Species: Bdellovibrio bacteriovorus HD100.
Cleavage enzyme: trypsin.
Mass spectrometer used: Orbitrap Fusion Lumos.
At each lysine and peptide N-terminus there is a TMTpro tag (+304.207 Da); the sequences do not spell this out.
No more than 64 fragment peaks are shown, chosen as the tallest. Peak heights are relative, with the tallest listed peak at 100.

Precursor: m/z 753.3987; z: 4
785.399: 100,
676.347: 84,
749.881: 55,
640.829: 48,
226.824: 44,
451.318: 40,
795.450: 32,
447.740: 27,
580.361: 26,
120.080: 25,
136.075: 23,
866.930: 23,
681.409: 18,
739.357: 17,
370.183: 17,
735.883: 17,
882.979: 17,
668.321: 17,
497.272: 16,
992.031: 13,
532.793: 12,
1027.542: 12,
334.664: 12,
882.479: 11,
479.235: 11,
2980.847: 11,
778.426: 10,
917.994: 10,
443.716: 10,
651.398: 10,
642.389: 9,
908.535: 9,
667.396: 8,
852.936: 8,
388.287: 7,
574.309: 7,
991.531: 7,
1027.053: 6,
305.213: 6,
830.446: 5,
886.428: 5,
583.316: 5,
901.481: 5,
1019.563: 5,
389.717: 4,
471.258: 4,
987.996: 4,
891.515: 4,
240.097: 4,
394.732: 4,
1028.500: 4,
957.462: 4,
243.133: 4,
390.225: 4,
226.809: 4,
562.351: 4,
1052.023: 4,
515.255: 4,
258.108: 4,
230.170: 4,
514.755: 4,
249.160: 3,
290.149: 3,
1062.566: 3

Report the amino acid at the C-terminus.
It is lysine (K).

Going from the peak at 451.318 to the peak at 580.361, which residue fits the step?
The match is glutamate (E): gap 129.043, residue mass 129.043.

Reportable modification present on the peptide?
No.

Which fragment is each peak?
120.080 [immonium F]; 136.075 [immonium Y]; 240.097 [internal-EQ-H2O]; 243.133 [internal-LE]; 258.108 [internal-EQ]; 290.149 [internal-AFA]; 305.213 [whole tag]; 389.717 [y(4)-NH3++]; 390.225 [b(4)++]; 447.740 [b(5)++]; 451.318 [y(1)]; 497.272 [b(6)++]; 532.793 [b(7)++]; 562.351 [y(2)-H2O]; 574.309 [b(8)-H2O++]; 580.361 [y(2)]; 583.316 [b(8)++]; 640.829 [b(9)++]; 642.389 [b(3)]; 676.347 [b(10)++]; 681.409 [y(3)]; 749.881 [b(11)++]; 778.426 [y(4)-NH3]; 785.399 [b(12)++]; 795.450 [y(4)]; 830.446 [y(11)++]; 866.930 [b(13)++]; 891.515 [y(5)-NH3]; 908.535 [y(5)]; 987.996 [b(15)++]; 1019.563 [y(6)-NH3]; 1052.023 [b(16)++]

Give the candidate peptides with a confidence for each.
TVHHDVATDAFAYLEQLNTEK, near certain

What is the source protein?
Putative methyltransferase (Bd0926, Q6MPD1), residues 280 to 300.

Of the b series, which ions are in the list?
b3, b4, b5, b6, b7, b8, b9, b10, b11, b12, b13, b15 and b16.

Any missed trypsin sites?
Missed cleavages: none.

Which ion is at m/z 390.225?
What appears at m/z 390.225 is b(4)++, namely the first 4 residues (TVHH), charge 2+.